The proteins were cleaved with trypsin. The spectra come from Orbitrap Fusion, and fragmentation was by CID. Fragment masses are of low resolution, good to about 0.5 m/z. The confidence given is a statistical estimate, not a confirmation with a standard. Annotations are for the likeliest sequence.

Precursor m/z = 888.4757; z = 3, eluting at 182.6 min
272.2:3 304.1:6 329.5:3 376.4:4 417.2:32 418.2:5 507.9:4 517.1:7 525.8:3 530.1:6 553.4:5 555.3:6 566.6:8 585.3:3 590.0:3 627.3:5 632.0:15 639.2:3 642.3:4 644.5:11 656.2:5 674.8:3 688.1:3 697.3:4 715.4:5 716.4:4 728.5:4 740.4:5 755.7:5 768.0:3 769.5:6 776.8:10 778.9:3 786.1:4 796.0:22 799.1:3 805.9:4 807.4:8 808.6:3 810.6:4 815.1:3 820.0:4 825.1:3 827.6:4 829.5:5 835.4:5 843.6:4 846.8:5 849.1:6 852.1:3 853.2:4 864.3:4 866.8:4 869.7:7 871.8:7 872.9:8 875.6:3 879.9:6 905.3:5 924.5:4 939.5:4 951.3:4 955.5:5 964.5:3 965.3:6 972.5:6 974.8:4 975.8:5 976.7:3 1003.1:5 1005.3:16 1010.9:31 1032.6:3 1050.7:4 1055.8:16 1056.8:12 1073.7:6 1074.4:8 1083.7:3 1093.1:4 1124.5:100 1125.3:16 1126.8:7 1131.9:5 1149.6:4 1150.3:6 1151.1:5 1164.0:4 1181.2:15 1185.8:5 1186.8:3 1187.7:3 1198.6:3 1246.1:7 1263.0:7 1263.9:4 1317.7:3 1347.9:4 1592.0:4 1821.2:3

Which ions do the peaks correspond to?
{"304.1": "y2", "417.2": "y3", "418.2": "y3 13C", "566.6": "b8-H2O^2+", "632.0": "b9^2+", "644.5": "y5", "715.4": "y6", "796.0": "b12^2+", "807.4": "y14^2+ or a5", "835.4": "b5", "843.6": "y7", "972.5": "y8", "1010.9": "b16^2+", "1032.6": "b7-H2O", "1050.7": "b7", "1073.7": "y9", "1124.5": "b18^2+", "1149.6": "b8"}

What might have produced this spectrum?
[+229.1629]-TLDEFQSVLSQITEQANILER
Chance of being right: 99%

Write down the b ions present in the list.
b5, b7, b8, b9, b12, b16 and b18.

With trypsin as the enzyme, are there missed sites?
None were missed.